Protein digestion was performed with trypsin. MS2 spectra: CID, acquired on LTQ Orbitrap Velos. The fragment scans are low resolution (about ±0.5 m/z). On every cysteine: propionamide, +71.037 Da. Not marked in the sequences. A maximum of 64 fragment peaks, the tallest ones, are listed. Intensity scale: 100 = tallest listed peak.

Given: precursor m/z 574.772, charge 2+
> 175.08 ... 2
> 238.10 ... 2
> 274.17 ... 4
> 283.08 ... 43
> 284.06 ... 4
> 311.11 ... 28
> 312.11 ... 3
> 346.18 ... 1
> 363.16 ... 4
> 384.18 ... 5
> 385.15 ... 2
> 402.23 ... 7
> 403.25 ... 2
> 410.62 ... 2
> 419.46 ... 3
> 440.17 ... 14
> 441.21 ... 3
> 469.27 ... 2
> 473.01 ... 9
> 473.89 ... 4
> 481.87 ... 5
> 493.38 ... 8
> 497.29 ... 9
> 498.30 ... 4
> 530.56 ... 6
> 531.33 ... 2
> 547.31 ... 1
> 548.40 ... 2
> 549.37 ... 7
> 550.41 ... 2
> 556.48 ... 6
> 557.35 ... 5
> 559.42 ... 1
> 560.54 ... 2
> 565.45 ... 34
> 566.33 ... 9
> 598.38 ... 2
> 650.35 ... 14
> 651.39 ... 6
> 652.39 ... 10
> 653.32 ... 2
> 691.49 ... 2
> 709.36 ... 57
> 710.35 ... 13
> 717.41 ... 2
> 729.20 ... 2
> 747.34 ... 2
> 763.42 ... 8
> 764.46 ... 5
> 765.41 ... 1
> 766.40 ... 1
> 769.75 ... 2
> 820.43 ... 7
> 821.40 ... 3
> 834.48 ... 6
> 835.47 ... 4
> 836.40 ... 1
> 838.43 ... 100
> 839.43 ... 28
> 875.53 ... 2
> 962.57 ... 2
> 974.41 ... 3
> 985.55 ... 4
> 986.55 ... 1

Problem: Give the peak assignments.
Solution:
  175.08 y1
  274.17 y2
  402.23 y3
  565.45 y4
  652.39 y5
  709.36 y6
  838.43 y7
  985.55 y8
  493.38 y8++
  311.11 b2
  440.17 b3
  497.29 b4
  747.34 b6
  974.41 b8
  384.18 y3-H2O
  820.43 y7-H2O
  283.08 a2 or y4++
  403.25 y3 isotope
  441.21 b3 isotope
  498.30 b4 isotope
  566.33 y4 isotope
  653.32 y5 isotope
  710.35 y6 isotope
  839.43 y7 isotope
  986.55 y8 isotope

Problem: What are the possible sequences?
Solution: {"YFEGSYQVR": "99%"}

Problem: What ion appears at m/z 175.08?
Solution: For m/z 175.08, the assignment is y1: the last residue (R), charge 1+.

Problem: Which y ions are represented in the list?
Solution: y1, y2, y3, y4, y5, y6, y7 and y8.

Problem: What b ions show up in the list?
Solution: b2, b3, b4, b6 and b8.